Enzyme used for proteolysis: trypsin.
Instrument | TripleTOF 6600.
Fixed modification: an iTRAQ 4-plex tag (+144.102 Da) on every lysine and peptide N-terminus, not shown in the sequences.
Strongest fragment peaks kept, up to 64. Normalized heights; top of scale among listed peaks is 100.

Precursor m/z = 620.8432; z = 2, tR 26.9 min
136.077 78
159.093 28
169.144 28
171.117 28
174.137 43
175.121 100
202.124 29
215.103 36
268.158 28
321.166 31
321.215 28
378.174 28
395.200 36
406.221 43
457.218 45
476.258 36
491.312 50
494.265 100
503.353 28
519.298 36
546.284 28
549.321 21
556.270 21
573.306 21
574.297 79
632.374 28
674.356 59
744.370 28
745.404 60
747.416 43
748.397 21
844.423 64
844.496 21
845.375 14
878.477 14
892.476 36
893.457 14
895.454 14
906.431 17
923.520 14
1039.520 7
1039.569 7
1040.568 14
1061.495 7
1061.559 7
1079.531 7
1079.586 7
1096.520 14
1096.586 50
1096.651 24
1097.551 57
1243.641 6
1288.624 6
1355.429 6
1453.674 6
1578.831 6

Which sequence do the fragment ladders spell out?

Neutral precursor mass: 1239.672 Da, from m/z 620.8432 at charge 2+.

Take water plus a proton (19.018) as the start and read the y series from the C-terminus:
y1 175.121: +156.103 = R
y3 395.200: +220.079 = a gap that could be G + Y
y4 494.265: +99.065 = V
y 892.476: +398.211 = unidentified residues
Whole peptide (MH+) minus the last y ion: 348.20 = a gap that could be F + G, after taking off the terminal +144.10

In the b series, reading runs from the N-terminus and begins at a proton (1.007):
b1 202.124: +201.117 = G with the terminal +144.10
b3 406.221: +204.097 = a gap that could be F + G
b4 519.298: +113.077 = L/I
b5 632.374: +113.076 = L/I
b6 747.416: +115.042 = D

Across the two ladders, b 202.124 to the complement of y 892.476: 147.09 = F
Across the two ladders, b 406.221 to the complement of y 892.476: 57.01 = G

Reading, N- to C-terminus: GFGLLDV[220.079]R (unresolved stretches are given as masses). I and L are not distinguished.

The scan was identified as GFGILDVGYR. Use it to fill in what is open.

220.079 = GY (calculated 220.085)
Whole peptide: calculated 1239.673 Da, measured 1239.672.

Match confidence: very high, 99%
Marked peaks:
175.12 → y1
395.20 → y3
494.27 → y4
892.48 → y8
1039.57 → y9
202.12 → b1
406.22 → b3
519.30 → b4
632.37 → b5
747.42 → b6
321.17 → y2-NH3
378.17 → y3-NH3
476.26 → y4-H2O
174.14 → a1
321.22 → a2
491.31 → a4
136.08 → imm(Y)